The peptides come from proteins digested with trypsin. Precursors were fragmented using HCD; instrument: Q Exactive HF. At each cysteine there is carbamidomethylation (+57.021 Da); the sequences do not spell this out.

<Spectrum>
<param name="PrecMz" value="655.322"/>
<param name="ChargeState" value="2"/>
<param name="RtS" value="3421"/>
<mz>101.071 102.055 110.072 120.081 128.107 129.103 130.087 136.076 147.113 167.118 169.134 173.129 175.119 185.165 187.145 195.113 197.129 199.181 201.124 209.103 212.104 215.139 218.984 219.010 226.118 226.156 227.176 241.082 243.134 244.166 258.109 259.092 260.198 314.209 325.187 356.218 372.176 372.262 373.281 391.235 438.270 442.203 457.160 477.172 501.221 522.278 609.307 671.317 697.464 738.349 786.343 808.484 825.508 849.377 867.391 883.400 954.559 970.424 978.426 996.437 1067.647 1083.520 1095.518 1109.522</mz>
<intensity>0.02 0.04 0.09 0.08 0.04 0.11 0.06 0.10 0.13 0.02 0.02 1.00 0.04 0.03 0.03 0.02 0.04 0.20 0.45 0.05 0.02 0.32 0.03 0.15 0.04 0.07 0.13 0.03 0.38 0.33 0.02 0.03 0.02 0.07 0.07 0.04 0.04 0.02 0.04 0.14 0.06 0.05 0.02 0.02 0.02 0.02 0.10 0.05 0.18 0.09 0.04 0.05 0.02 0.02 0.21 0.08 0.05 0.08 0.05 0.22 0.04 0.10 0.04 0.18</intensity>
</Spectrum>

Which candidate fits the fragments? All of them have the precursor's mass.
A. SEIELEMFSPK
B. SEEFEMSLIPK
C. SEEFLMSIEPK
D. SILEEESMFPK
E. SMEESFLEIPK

D, namely SILEEESMFPK.

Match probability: 99%
Identified fragments:
Imm-E	102.055
Imm-F	120.081
y1-18	129.103
y1-17	130.087
y1	147.113
a2	173.129
int IL-28	199.181
b2	201.124
int LE-28	215.139
y2-18	226.156
int IL	227.176
int EE-18	241.082
int LE	243.134
y2	244.166
int EE	259.092
b3	314.209
int ILE	356.218
int LEE	372.176
y3	391.235
int LEEE	501.221
y4	522.278
y5	609.307
y6	738.349
y7-18	849.377
y7	867.391
y8-18	978.426
y8	996.437
y9	1109.522